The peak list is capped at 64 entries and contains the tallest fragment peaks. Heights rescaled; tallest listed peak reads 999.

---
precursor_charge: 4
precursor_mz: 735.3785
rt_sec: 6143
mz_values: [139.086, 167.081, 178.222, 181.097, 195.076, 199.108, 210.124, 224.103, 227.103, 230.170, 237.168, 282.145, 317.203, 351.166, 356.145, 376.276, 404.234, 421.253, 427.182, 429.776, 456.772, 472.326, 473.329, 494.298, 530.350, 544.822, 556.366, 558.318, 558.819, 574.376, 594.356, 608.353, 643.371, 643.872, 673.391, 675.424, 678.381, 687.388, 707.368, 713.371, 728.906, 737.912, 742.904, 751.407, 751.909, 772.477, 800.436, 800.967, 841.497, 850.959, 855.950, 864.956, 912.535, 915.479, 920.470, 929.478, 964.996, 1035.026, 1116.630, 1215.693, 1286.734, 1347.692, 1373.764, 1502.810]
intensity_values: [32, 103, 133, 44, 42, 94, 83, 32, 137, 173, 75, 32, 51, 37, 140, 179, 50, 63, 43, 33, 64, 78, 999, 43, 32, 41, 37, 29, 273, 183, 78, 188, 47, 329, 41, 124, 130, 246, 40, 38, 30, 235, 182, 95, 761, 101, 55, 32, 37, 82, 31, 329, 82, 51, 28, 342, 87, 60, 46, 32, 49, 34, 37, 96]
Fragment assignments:
  181.097 internal-PT-H2O
  199.108 internal-PT
  227.103 internal-EP
  230.170 cleaved tag
  237.168 y2++
  317.203 b1
  356.145 internal-EPE
  376.276 y1
  404.234 b2
  421.253 y6-H3PO4++
  427.182 internal-PEEA
  429.776 b4++
  456.772 y7-H3PO4++
  473.329 y2
  494.298 b5++
  556.366 y3-H2O
  558.819 b6++
  574.376 y3
  608.353 b7++
  643.872 b8++
  675.424 y4
  678.381 b9-H2O++
  687.388 b9++
  742.904 b10-H2O++
  751.909 b10++
  772.477 y5
  800.436 b11++
  841.497 y6-H3PO4
  855.950 b12-H2O++
  864.956 b12++
  912.535 y7-H3PO4
  920.470 b13-H2O++
  929.478 b13++
  964.996 b14++
  1035.026 b16-H3PO4++
  1116.630 b6
  1215.693 b7
  1286.734 b8
  1373.764 b9
  1502.810 b10
Top hit: [TMT6plex]-SSPK[TMT6plex]EEVASEPEEAAS[Phospho]PTTPK[TMT6plex] [99%]
Modifications: a TMT 6/10/11-plex tag on the N-terminus, a TMT 6/10/11-plex tag on K4, phosphorylation on S16 and a TMT 6/10/11-plex tag on K21 | Elemental formula: C115[13C]12H208N26[15N]3O47P | Monoisotopic mass: 2937.4829 Da | Precursor error: +0.7 ppm | Intensity explained: 80% | Backbone bonds with an ion: 18 of 20 | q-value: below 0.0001 | Protein: Nucleolar protein 56 (Nop56, Q9D6Z1) | Location: 528-548 | Taxon: Mus musculus

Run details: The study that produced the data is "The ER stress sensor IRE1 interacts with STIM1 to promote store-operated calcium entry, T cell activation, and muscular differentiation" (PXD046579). The sample comes from Mus musculus. Experimental condition: strain: mouse embryonic fibroblasts; material: cells; medium: 25 mM glucose medium; extract: Fe-NTA phosphopeptide enrichment; mixed genotypes: IRE1 knockout and IRE1 knockout with IRE1-HA re-expression. The proteins had been digested by trypsin. The fragmentation method was HCD, and the measurements were made on Orbitrap Fusion Lumos.